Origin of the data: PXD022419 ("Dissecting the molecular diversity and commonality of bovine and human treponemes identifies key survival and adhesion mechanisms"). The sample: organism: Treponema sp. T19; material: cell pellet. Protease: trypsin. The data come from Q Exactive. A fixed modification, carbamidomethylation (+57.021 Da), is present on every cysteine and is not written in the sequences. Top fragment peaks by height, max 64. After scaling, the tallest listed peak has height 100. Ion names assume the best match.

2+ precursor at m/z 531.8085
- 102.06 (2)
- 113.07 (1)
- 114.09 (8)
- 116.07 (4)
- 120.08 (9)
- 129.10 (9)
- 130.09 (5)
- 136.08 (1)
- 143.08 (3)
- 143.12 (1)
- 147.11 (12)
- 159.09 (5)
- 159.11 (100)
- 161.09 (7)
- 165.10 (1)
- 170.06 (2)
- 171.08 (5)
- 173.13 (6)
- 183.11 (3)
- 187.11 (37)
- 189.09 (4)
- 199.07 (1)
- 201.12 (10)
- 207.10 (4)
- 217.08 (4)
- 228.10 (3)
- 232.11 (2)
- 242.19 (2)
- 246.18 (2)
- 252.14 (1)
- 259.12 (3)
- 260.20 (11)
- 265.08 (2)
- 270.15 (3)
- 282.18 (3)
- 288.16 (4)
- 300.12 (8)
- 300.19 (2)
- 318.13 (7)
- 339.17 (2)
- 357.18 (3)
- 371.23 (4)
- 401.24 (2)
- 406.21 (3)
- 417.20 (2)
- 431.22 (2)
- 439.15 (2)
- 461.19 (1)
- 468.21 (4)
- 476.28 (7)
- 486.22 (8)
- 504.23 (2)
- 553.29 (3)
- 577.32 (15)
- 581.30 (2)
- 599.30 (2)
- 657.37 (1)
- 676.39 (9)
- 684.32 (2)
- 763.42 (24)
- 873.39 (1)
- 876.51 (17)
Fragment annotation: 147.11 = y1 +K, 260.20 = y2 +I, 476.28 = y4 +SE, 577.32 = y5 +T, 676.39 = y6 +V, 763.42 = y7 +S, 876.51 = y8 +L, 187.11 = b2 +SV, 300.19 = b3 +L, 129.10 = y1-H2O, 130.09 = y1-NH3, 242.19 = y2-H2O, 371.23 = y3-H2O, 282.18 = b3-H2O, 159.11 = a2, 161.09 = int TS-CO, 171.08 = int TS-H2O, 173.13 = int LS-CO, 183.11 = int LS-H2O, 189.09 = int TS, 199.07 = int SE-H2O, 201.12 = int LS, 217.08 = int SE, 270.15 = int SVT-H2O, 288.16 = int SVT, 300.12 = int TSE-H2O, 318.13 = int TSE, 401.24 = int LSVT, 417.20 = int VTSE, 431.22 = int TSEI, 102.06 = imm. E
Candidates, best first: {"SVLSVTSEIK": "99%"}
Molecular formula: C46H83N11O17
Calculated monoisotopic mass: 1061.5968 Da
Precursor mass error: +5.3 ppm
Bond coverage: 7 of 9
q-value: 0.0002
Order not shown by the fragments: S1-V2, S7-E8